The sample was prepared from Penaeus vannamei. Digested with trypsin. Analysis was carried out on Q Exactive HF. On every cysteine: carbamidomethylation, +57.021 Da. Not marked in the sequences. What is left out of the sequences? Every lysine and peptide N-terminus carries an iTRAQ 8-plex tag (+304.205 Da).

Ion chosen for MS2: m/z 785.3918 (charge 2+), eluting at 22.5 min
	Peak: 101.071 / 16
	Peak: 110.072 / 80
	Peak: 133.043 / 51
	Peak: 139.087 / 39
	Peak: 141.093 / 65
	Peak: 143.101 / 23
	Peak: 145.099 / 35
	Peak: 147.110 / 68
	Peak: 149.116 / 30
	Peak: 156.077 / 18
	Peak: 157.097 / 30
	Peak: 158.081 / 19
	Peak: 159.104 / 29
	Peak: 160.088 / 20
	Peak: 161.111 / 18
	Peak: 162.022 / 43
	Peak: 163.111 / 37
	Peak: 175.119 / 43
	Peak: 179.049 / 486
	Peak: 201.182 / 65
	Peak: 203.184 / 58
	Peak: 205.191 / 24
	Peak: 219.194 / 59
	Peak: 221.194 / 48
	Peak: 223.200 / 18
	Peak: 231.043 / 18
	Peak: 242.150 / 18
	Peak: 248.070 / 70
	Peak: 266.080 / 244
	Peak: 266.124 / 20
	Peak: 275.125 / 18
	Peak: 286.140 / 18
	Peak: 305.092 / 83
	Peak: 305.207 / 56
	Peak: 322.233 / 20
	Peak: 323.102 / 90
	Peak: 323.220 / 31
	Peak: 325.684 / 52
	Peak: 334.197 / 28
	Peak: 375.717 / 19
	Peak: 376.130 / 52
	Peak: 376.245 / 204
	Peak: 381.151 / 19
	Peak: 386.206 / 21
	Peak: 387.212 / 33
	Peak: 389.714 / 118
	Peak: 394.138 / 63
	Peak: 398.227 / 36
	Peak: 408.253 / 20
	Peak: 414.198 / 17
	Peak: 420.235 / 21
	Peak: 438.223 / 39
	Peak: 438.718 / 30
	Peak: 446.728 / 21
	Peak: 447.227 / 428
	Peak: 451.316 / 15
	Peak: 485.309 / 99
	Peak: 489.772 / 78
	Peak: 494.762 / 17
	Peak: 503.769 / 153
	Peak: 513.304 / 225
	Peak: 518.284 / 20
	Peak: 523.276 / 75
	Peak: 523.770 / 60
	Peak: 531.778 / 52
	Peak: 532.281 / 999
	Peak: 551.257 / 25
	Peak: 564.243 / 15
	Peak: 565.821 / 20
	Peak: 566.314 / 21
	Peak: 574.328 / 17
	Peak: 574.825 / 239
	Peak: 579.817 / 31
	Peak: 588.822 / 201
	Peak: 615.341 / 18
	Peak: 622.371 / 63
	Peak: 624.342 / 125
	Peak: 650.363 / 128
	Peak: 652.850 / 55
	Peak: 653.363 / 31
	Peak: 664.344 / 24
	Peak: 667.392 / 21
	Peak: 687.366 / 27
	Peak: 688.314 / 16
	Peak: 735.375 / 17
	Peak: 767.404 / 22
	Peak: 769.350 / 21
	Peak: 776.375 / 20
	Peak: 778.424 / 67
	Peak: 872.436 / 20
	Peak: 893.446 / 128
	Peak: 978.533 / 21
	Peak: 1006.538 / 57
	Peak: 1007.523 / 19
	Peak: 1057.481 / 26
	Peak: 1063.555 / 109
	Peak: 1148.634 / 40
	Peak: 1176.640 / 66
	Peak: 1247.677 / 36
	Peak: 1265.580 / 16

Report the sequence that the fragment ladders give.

The precursor is at m/z 785.3918, its charge is 2+, and its neutral mass is 1568.769 Da.

y ions read from the C-terminal end; the starting point is water plus a proton (19.018):
y1 179.049: +160.031 = C(+57.02)
y2 266.080: +87.031 = S
y3 323.102: +57.022 = G
y4 394.138: +71.036 = A
y6 564.243: +170.105 = possibly A + V, or G + L/I
y? 1057.481: +493.238 = an open gap
Taking the last y ion from MH+ leaves 512.30 = possibly A + H, after taking off the terminal +304.21

The b-ion series, read from the N-terminus, with a start of 1.007 (one proton):
b1 376.245: +375.238 = A with the terminal +304.21
b2 513.304: +137.059 = H
b3 650.363: +137.059 = H
b4 778.424: +128.061 = Q
b5 893.446: +115.022 = D
b6 1006.538: +113.092 = L/I
b7 1063.555: +57.017 = G
b8 1176.640: +113.085 = L/I
b9 1247.677: +71.037 = A
Delta (MH+ - H2O - last b): 304.09 = an open gap

AHHQDLGLAGSC matches; calculated mass 1568.767 Da. The ladders do not distinguish L from I.

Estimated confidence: 0.99
Explained peaks:
b7(2+)	532.28
y1	179.05
y2	266.08
b2	513.30
b1	376.25
b8(2+)	588.82
b6(2+)	503.77
b3	650.36
b5	893.45
b9(2+)	624.34
b7	1063.56
a2	485.31
y3	323.10
y3-H2O	305.09
H immonium	110.07
b7-H2O(2+)	523.28
y2-H2O	248.07
b4	778.42
b8	1176.64
y4	394.14
a3	622.37
b7-NH3(2+)	523.77
b6	1006.54
b10(2+)	652.85
y4-H2O	376.13
C(cam) immonium	133.04
b9	1247.68
b8-H2O(2+)	579.82
b11-H2O(2+)	687.37
y10	1057.48
a6	978.53
internal HQ	266.12
precursor-H2O(2+)	776.38
internal HQD	381.15
internal GLA	242.15
internal DLG	286.14
b9-H2O(2+)	615.34
internal HH	275.13
internal QDLG	414.20
b6-H2O(2+)	494.76
Q immonium	101.07
y6	564.24